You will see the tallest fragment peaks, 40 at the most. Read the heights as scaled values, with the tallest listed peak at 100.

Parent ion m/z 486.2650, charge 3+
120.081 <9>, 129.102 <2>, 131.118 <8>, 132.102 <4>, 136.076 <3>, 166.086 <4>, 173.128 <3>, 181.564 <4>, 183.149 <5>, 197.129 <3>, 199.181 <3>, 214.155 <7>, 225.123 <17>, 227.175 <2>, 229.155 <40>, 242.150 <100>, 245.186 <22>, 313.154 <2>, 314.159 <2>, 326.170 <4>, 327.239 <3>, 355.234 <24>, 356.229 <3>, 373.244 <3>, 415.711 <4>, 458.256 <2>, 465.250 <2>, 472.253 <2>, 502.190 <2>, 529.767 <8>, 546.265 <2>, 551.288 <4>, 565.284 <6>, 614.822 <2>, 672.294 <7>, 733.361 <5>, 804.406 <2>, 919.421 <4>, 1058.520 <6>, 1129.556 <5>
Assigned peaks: 132.102 = y1 +L; 229.155 = y2 +P; 733.361 = b6; 415.711 = b7 2+ +P; 472.253 = b8 2+ +I; 1058.520 = b9 +D; 529.767 = b9 2+; 1129.556 = b10 +A; 565.284 = b10 2+; 614.822 = b11 2+ +V; 326.170 = internal PID; 120.081 = Imm-F
Assignment: FKRDGEPIDAVPL
Posterior probability: 99%
Modifications: none; Molecular formula: C66H105N17O20; Theoretical neutral mass: 1455.7722 Da; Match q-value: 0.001; Protein: Immunoglobulin superfamily member 21 (IGSF21, Q96ID5); Taxon: Homo sapiens; Measured neutral mass: 1455.773 Da

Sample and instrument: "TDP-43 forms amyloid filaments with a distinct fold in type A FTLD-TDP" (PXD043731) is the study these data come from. Material from Homo sapiens was analysed. The proteins were cleaved with chymotrypsin. Peptides were fragmented with HCD and the spectra were recorded on Orbitrap Eclipse.